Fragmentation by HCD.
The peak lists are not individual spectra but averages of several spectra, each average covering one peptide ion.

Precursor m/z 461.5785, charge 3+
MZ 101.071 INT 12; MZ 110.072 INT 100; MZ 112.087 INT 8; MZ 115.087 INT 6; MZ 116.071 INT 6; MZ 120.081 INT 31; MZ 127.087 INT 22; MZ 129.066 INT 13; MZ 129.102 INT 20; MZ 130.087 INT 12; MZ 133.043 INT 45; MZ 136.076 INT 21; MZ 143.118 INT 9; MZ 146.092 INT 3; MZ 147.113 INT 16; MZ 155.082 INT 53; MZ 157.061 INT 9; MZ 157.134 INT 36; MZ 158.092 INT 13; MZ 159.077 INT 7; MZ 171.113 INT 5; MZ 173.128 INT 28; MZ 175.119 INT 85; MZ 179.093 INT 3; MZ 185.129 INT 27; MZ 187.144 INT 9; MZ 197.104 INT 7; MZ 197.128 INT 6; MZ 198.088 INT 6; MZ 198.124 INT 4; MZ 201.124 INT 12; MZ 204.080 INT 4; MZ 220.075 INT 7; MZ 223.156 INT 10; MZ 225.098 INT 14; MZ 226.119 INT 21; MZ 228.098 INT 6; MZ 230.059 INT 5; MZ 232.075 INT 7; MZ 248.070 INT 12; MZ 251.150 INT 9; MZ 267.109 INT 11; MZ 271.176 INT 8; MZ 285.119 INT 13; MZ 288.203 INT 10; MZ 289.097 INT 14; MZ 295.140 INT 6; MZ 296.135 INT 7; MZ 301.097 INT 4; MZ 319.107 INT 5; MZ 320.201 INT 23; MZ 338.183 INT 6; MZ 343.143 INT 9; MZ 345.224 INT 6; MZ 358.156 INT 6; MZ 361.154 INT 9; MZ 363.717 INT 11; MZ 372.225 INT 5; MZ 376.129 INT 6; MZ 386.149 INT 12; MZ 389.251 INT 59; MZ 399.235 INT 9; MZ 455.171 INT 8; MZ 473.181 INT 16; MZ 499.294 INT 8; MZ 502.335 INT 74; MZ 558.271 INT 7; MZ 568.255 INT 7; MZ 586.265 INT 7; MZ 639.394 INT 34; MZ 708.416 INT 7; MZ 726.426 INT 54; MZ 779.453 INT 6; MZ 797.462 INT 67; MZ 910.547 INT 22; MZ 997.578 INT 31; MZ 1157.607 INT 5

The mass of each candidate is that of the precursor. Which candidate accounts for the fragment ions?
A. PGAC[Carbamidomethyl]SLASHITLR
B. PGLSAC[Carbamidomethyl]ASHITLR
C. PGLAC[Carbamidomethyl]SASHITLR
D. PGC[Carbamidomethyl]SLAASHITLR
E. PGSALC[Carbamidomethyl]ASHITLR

Select A (PGAC[Carbamidomethyl]SLASHITLR).

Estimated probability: 99%
Marked peaks: 101.071: internal-GA-CO, 110.072: imm. H, 112.087: imm. R-NH3, 127.087: a2, 129.066: internal-GA, 133.043: imm. C(cam), 155.082: b2, 157.134: internal-LA-CO, 158.092: y1-NH3, 159.077: internal-AS, 173.128: internal-SL-CO, 175.119: y1, 185.129: internal-LA, 197.104: internal-SH-CO, 198.124: a3, 201.124: internal-SL, 204.080: internal-AC[Carbamidomethyl]-CO, 220.075: internal-C[Carbamidomethyl]S-CO, 223.156: internal-HI-CO, 225.098: internal-SH, 226.119: b3, 230.059: internal-C[Carbamidomethyl]S-H2O, 232.075: internal-AC[Carbamidomethyl], 248.070: internal-C[Carbamidomethyl]S, 251.150: internal-HI, 271.176: y2-NH3, 288.203: y2, 289.097: internal-GAC[Carbamidomethyl], 296.135: internal-ASH, 301.097: internal-AC[Carbamidomethyl]S-H2O, 319.107: internal-AC[Carbamidomethyl]S, 320.201: y5++, 338.183: internal-SHI, 343.143: internal-C[Carbamidomethyl]SL-H2O, 358.156: a4, 361.154: internal-C[Carbamidomethyl]SL, 363.717: y6++, 372.225: y3-NH3, 376.129: internal-GAC[Carbamidomethyl]S, 386.149: b4, 389.251: y3, 399.235: y7++, 455.171: b5-H2O, 473.181: b5, 499.294: y9++, 502.335: y4, 558.271: a6, 568.255: b6-H2O, 586.265: b6, 639.394: y5, 708.416: y6-H2O, 726.426: y6, 779.453: y7-H2O, 797.462: y7, 910.547: y8, 997.578: y9, 1157.607: y10